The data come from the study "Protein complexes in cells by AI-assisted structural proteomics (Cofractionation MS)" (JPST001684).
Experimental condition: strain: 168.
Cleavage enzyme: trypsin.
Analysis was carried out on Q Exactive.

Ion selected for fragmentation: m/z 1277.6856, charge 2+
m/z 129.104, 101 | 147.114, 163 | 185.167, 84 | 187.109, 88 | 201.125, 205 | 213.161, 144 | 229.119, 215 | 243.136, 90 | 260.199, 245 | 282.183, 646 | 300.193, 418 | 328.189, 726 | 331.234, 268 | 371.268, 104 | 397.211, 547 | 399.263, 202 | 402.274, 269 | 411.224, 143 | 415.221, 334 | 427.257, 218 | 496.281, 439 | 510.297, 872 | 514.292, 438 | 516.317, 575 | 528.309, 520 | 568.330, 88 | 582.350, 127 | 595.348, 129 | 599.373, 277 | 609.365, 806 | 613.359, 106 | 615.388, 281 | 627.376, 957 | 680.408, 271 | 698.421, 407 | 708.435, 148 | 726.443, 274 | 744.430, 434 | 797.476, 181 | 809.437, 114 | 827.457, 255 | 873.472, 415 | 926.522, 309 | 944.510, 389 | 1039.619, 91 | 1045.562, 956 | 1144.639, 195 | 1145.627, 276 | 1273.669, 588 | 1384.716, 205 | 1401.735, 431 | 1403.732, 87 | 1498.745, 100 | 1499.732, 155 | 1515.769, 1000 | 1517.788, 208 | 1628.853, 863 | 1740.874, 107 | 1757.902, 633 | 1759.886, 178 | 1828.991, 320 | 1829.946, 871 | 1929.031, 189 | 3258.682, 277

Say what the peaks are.
y1 147.114; y2 260.199; y3 331.234; y4 402.274; y5 516.317; y6 615.388; y7 744.430; y8 873.472; y9 944.510; y10 1045.562; y11 1144.639; y12 1273.669; y13 1401.735; y14 1515.769; y15 1628.853; y16 1757.902; b2 187.109; b3 300.193; b4 399.263; b5 514.292; b6 627.376; b7 726.443; b8 797.476; b9 926.522; b10 1039.619; y1-18 129.104; y13-17 1384.716; y14-17 1498.745; y16-17 1740.874; b3-18 282.183; b5-18 496.281; b6-18 609.365; b7-18 708.435; a4 371.268; int(LV-28) 185.167; int(SL) 201.125; int(LV) 213.161; int(DL) 229.119; int(EL) 243.136; int(LVD) 328.189; int(SLVD) 415.221; int(VDLV) 427.257

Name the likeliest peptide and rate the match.
VSLVDLVAELNQEVTAEEVNAALK
Match probability: 0.99

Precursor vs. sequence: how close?
The error is +1.1 ppm relative to the theoretical m/z of 1277.6842.

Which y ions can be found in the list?
y1, y2, y3, y4, y5, y6, y7, y8, y9, y10, y11, y12, y13, y14, y15 and y16.

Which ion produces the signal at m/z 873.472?
The ion observed at m/z 873.472 is y8. It represents the last 8 residues (EEVNAALK), charge 1+.